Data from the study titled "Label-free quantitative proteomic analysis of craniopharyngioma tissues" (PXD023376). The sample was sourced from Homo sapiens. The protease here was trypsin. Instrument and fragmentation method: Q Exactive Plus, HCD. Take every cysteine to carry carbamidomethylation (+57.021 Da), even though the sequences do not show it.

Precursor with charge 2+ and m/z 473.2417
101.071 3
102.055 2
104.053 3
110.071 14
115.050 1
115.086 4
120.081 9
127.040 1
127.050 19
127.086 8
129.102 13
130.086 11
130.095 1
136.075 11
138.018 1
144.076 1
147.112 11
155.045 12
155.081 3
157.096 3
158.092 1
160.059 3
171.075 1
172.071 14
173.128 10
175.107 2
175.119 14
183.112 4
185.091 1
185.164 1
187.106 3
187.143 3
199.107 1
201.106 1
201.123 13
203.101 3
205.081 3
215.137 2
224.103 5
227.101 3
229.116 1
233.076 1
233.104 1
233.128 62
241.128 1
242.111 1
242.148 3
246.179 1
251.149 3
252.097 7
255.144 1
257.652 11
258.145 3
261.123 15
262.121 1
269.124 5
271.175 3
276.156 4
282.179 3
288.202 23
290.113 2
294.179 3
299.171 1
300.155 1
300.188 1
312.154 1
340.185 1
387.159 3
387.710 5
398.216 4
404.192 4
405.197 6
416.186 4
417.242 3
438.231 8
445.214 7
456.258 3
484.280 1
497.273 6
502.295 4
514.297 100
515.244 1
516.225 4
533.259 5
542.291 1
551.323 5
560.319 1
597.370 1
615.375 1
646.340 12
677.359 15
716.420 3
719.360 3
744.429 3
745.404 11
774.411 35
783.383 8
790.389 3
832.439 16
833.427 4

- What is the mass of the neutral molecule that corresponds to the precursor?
  944.469 Da; that is (m/z − 1.00728) times 2.

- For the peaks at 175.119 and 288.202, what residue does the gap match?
  For a gap of 113.083, the match is leucine or isoleucine (L/I), with residue mass 113.084.

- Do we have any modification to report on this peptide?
  No modifications to list.

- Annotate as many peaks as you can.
  514.297 -> y4; 774.411 -> y6; 288.202 -> y2; 677.359 -> y5; 172.071 -> b2; 175.119 -> y1; 155.045 -> b2-NH3; 136.075 -> imm Y; 257.652 -> y4++; 252.097 -> b3-NH3; 497.273 -> y4-NH3; 387.710 -> y6++; 269.124 -> b3; 417.242 -> y3; 271.175 -> y2-NH3; 102.055 -> imm E; 340.185 -> int(PEL); 144.076 -> a2; 241.128 -> a3; 158.092 -> y1-NH3

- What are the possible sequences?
  #1 GNPYPELR | 99%

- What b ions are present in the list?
  b2 and b3.

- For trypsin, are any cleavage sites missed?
  None.